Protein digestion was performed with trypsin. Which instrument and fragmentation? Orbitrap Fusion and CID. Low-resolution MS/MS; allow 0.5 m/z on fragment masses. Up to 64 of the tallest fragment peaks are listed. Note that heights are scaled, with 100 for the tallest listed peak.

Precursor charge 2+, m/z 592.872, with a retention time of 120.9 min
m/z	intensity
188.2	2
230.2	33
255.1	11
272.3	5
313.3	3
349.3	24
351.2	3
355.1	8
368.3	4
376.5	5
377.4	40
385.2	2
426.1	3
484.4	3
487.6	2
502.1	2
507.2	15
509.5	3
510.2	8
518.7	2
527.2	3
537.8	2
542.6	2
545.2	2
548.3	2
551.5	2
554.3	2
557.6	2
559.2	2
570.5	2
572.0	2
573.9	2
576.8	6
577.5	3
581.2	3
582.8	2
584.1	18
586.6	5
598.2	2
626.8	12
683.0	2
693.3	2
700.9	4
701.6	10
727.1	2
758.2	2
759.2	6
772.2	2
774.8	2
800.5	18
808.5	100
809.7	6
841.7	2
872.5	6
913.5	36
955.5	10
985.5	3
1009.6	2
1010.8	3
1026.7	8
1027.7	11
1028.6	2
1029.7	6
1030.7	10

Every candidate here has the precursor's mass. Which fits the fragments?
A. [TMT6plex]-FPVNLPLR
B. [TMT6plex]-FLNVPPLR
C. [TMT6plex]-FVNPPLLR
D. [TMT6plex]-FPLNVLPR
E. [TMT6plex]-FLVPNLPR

It's D: [TMT6plex]-FPLNVLPR. The number of matched b and y ions is 5 for A, 6 for B, 4 for C, 10 for D and 7 for E.

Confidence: near certain
Labelled peaks: 272.3 is y(2), 385.2 is y(3), 484.4 is y(4), 808.5 is y(7), 377.4 is b(1), 701.6 is b(4), 800.5 is b(5), 913.5 is b(6), 1010.8 is b(7), 255.1 is y(2)-NH3, 368.3 is y(3)-NH3, 349.3 is a(1), 584.1 is p-H2O++